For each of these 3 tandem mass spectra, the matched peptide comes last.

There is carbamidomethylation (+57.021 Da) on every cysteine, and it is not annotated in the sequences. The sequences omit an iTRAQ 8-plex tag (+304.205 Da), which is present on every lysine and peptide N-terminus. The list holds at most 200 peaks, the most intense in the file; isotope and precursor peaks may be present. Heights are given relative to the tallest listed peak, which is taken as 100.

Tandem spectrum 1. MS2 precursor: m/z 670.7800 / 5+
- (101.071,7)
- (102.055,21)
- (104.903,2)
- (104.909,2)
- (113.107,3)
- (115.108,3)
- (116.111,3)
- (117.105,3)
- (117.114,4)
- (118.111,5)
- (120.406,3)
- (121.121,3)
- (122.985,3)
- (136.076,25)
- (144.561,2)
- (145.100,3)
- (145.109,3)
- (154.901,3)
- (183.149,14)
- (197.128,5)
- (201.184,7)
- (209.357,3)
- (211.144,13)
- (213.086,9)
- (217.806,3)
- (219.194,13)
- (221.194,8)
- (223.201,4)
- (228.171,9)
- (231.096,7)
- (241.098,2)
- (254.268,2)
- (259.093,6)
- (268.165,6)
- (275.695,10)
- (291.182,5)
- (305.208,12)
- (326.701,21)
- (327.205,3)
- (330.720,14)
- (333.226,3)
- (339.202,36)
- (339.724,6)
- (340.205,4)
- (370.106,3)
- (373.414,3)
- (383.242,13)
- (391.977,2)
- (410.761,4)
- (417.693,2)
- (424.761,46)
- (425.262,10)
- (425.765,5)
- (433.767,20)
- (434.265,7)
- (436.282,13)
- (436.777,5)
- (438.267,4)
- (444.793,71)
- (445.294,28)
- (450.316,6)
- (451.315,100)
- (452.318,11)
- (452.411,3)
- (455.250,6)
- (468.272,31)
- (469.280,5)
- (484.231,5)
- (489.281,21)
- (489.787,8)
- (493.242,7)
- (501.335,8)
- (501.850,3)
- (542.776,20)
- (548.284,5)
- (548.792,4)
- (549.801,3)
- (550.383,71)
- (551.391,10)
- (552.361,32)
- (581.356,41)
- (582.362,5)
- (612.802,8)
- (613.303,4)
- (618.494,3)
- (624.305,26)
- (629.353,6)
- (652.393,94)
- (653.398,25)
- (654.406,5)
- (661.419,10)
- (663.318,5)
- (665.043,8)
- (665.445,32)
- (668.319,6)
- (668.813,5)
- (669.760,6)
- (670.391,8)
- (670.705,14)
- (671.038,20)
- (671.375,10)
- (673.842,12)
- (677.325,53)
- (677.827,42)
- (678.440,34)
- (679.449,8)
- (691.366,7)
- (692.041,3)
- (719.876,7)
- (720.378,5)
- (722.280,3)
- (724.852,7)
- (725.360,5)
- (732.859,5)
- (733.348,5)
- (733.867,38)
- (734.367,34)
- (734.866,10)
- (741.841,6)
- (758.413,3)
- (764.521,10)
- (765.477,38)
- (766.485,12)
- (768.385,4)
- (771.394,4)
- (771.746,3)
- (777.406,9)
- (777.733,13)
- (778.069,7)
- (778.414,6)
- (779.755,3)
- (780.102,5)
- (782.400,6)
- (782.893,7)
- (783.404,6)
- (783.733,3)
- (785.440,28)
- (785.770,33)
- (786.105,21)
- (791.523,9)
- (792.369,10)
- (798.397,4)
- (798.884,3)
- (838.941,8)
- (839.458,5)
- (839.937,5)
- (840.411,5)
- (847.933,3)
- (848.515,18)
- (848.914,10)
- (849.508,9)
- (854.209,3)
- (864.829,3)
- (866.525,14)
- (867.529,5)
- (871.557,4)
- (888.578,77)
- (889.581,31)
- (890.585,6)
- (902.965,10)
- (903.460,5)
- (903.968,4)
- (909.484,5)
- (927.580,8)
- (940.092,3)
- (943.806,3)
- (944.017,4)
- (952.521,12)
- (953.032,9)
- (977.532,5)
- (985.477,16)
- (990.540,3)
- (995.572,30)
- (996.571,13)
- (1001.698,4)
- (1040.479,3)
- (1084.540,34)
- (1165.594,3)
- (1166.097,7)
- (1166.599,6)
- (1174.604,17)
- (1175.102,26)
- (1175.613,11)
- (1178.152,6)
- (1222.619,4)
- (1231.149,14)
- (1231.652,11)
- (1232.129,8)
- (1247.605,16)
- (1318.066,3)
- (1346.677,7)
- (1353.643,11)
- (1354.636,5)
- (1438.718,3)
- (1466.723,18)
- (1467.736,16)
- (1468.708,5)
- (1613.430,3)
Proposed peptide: YLALTEPDTYKGEEEIPLQVK at M+1
Estimated confidence: very high
Calculated monoisotopic mass: 3347.8633 Da
Backbone bonds with an ion: 13 of 20
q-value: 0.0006
From protein: Heat shock protein 90 (PTTT1_LOCUS36965, A0A8J9SS28)
Precursor neutral mass: 3348.864 Da (M+1 peak)
Interpreted peaks: immonium Q (101.071) | immonium E (102.055) | tag reporter (113.107) | tag reporter (115.108) | tag reporter (116.111) | tag reporter (117.105) | tag reporter (117.114) | tag reporter (118.111) | tag reporter (121.121) | immonium Y (136.076) | internal-IP-CO (183.149) | internal-IP (211.144) | internal-PD (213.086) | internal-TE (231.096) | internal-EE (259.093) | y2++ (275.695) | cleaved tag (305.208) | internal-PLQ (339.202) | y3++ (339.724) | internal-PLQ isotope (340.205) | y5-NH3++ (436.282) | internal-PLQV (438.267) | y5++ (444.793) | y5++ isotope (445.294) | y1 (451.315) | y1 isotope (452.318) | b1 (468.272) | b1 isotope (469.280) | y6++ (501.335) | y2 (550.383) | y2 isotope (551.391) | b2 (581.356) | b2 isotope (582.362) | b3 (652.393) | b3 isotope (653.398) | b3 2nd isotope (654.406) | y3-NH3 (661.419) | y3 (678.440) | y3 isotope (679.449) | b4 (765.477) | b4 isotope (766.485) | y15+++ (785.440) | y15+++ isotope (785.770) | y15+++ 2nd isotope (786.105) | y4 (791.523) | b5-H2O (848.515) | b5 (866.525) | b5 isotope (867.529) | y5-NH3 (871.557) | y5 (888.578) | y5 isotope (889.581) | y5 2nd isotope (890.585) | b11-NH3++ (944.017) | b11++ (952.521) | b6 (995.572) | b6 isotope (996.571) | b15-H2O++ (1165.594) | b15-NH3++ (1166.097) | b15-NH3++ isotope (1166.599) | b15++ (1174.604) | b15++ isotope (1175.102) | b15++ 2nd isotope (1175.613) | b16-NH3++ (1222.619) | b16++ (1231.149) | b16++ isotope (1231.652)

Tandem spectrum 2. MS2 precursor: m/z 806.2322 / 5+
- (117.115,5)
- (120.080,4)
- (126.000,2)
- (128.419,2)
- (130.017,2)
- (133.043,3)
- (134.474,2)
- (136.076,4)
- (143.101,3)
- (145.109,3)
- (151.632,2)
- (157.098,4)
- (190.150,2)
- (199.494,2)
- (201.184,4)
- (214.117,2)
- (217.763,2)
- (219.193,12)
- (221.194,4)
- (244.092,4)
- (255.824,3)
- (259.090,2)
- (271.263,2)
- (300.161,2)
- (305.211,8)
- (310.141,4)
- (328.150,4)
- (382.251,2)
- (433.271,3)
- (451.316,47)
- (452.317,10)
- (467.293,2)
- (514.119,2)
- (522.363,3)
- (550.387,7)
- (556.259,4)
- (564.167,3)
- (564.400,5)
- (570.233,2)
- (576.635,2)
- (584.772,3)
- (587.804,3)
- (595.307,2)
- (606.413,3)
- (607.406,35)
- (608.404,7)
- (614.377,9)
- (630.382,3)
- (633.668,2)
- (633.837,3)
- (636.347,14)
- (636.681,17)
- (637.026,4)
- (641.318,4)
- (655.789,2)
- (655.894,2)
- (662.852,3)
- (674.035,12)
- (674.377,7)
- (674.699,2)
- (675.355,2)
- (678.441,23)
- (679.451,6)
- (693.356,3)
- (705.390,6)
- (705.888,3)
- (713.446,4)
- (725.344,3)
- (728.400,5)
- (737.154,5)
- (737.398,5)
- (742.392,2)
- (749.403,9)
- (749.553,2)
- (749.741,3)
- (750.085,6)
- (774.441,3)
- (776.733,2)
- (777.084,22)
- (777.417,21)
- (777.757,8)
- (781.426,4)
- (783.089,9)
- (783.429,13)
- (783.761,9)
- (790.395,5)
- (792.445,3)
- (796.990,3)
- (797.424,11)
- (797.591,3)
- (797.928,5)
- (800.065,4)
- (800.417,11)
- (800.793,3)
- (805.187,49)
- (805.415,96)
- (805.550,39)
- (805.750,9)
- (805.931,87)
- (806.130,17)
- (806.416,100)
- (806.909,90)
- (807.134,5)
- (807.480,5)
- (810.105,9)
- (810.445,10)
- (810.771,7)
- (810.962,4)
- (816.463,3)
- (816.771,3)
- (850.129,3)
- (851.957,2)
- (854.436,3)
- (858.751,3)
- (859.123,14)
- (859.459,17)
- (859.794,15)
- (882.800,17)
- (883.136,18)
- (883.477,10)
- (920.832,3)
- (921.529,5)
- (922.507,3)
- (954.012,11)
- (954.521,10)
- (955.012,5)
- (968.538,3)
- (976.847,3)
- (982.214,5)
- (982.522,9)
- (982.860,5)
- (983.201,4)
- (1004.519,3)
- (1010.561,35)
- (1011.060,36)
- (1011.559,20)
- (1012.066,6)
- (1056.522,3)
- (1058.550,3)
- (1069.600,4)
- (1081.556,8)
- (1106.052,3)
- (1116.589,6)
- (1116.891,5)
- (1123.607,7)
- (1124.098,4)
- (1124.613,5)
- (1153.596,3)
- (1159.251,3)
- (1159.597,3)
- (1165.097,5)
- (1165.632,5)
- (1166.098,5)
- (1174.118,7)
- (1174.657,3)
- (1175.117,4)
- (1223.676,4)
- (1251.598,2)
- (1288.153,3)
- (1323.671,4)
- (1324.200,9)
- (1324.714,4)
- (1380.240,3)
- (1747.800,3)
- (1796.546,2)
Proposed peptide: HVFCEKPIATDLPETVEAINACNEAGVK at M+2
Estimated confidence: high
Lower-ranked matches: HVFCEKPIATDLPETVEAIN[+0.9840]ACNEAGVK at M+1 (very low)
Deamidation and a 13C precursor both add about 1 Da.
Calculated monoisotopic mass: 4024.1166 Da
Backbone bonds with an ion: 15 of 27
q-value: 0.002
From protein: Myo-inositol 2-dehydrogenase putative (PHATR_3639, B5Y3B2)
Precursor neutral mass: 4026.125 Da (M+2 peak)
Interpreted peaks for the leading candidate: tag reporter (117.115) | immonium C(cam) (133.043) | internal-GV (157.098) | internal-NE (244.092) | cleaved tag (305.211) | internal-PET-H2O (310.141) | internal-PET (328.150) | y1 (451.316) | y1 isotope (452.317) | y2 (550.387) | internal-PETVE (556.259) | y3 (607.406) | y3 isotope (608.404) | b11+++ (636.347) | b11+++ isotope (636.681) | b12+++ (674.035) | y4 (678.441) | b6++ (705.390) | b6++ isotope (705.888) | b14+++ (749.403) | b14+++ isotope (749.741) | b15+++ (783.089) | b15+++ isotope (783.429) | b15+++ 2nd isotope (783.761) | y12++ (790.395) | b17+++ (859.123) | b17+++ isotope (859.459) | b17+++ 2nd isotope (859.794) | b18+++ (882.800) | b18+++ isotope (883.136) | b18+++ 2nd isotope (883.477) | y6 (921.529) | b11++ (954.012) | b11++ isotope (954.521) | b12++ (1010.561) | b12++ isotope (1011.060) | b12++ 2nd isotope (1011.559) | b12++ 3rd isotope (1012.066) | y7 (1081.556) | b14++ (1123.607) | b26+++ (1159.251) | b15-NH3++ (1165.632) | b15++ (1174.118) | b16++ (1223.676) | b19++ (1380.240)

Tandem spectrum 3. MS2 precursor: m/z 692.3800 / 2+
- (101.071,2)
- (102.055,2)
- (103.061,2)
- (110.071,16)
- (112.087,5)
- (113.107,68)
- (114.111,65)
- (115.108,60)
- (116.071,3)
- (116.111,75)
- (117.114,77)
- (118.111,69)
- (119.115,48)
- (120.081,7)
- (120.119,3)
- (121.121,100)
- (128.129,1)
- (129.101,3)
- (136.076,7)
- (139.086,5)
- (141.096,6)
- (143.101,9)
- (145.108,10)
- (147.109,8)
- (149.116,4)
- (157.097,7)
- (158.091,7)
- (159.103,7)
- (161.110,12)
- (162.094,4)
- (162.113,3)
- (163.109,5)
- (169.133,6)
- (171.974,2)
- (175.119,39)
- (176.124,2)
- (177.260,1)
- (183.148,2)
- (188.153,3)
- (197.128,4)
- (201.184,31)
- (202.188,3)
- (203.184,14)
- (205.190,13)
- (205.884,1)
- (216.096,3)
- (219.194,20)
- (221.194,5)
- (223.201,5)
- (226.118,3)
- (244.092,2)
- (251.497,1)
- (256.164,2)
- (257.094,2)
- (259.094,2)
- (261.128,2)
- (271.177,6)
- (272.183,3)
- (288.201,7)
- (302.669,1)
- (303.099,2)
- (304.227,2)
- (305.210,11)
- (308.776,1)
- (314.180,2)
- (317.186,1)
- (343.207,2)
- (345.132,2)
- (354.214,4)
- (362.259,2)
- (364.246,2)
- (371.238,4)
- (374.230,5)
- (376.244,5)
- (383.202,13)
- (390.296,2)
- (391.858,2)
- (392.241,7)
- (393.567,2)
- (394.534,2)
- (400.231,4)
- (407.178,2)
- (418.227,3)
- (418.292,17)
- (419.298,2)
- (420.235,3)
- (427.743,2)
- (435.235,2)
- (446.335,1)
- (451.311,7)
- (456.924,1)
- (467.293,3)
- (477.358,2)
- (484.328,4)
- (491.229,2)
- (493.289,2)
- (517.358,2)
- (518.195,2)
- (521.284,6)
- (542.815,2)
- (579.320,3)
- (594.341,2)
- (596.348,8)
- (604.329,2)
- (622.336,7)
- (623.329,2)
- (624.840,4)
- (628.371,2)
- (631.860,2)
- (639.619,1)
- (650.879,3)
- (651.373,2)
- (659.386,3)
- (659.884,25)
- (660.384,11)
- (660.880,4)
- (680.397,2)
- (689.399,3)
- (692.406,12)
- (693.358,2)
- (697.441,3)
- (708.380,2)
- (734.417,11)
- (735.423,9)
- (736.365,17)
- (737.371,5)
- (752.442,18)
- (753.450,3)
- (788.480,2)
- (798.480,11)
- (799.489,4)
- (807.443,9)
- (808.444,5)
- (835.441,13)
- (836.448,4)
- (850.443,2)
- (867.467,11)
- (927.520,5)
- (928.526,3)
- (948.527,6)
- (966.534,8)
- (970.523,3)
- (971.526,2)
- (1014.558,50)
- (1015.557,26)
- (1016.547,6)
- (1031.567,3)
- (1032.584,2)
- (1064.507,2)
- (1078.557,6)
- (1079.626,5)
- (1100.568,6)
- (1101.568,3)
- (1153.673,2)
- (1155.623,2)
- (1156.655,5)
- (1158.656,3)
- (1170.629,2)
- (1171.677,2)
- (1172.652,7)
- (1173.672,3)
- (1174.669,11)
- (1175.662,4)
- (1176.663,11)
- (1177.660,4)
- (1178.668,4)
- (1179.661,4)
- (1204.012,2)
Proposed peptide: SETNVLM[+15.9949]IR at M+1
Estimated confidence: very high
Calculated monoisotopic mass: 1381.7542 Da
Backbone bonds with an ion: 8 of 8
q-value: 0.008
From protein: Uncharacterized protein (PTTT1_LOCUS42826, A0A8J9TK45)
Precursor neutral mass: 1382.745 Da (M+1 peak)
Interpreted peaks: immonium E (102.055) | immonium R-NH3 (112.087) | tag reporter (113.107) | tag reporter (114.111) | tag reporter (115.108) | tag reporter (116.111) | tag reporter (117.114) | tag reporter (118.111) | tag reporter (119.115) | tag reporter (120.119) | tag reporter (121.121) | y1-NH3 (158.091) | y1 (175.119) | y1 isotope (176.124) | y2-NH3 (271.177) | y2 (288.201) | cleaved tag (305.210) | a1 (364.246) | y3-CH4SO (371.238) | b1 (392.241) | y3 (435.235) | a2 (493.289) | b2 (521.284) | a3 (594.341) | b3-H2O (604.329) | b3 (622.336) | precursor-CH4SO++ (659.884) | precursor-CH4SO++ isotope (660.384) | precursor-CH4SO++ 2nd isotope (660.880) | a4 (708.380) | b4 (736.365) | b4 isotope (737.371) | y7-CH4SO (798.480) | y7-CH4SO isotope (799.489) | a5 (807.443) | a5 isotope (808.444) | b5 (835.441) | b5 isotope (836.448) | y8-CH4SO (927.520) | y8-CH4SO isotope (928.526) | b6 (948.527) | b7-CH4SO (1031.567)

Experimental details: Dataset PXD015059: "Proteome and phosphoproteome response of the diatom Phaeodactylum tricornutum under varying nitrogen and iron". The material is from Phaeodactylum tricornutum. Sample details: material: cells. Protein digestion was performed with trypsin. The mass spectrometer was LTQ Orbitrap Velos.